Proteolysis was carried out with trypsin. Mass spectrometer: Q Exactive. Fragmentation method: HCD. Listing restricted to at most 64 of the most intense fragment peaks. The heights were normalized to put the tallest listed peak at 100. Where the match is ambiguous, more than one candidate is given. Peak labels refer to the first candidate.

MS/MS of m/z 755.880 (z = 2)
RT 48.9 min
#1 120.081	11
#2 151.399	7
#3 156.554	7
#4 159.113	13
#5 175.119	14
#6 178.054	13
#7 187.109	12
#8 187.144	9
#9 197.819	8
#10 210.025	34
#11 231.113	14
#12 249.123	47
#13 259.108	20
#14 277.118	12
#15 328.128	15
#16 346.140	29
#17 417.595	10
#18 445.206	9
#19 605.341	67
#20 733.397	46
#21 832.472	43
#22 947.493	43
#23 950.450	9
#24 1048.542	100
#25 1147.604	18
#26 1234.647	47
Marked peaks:
ion	m/z
y1 +R	175.119
y5	605.341
y6 +Q	733.397
y7 +V	832.472
y8 +D	947.493
y9 +T	1048.542
y10 +V	1147.604
y11 +S	1234.647
b2 +EF	277.118
b2-H2O	259.108
b3-H2O	346.140
b4-H2O	445.206
a2	249.123
int SV-CO	159.113
int SV	187.109
imm(F)	120.081
Leading candidate: EFSVTDVQPYAVR
Estimated confidence: 99%
Formula: C68H103N17O22
Monoisotopic mass: 1509.7464 Da
Neutral mass: 1509.745 Da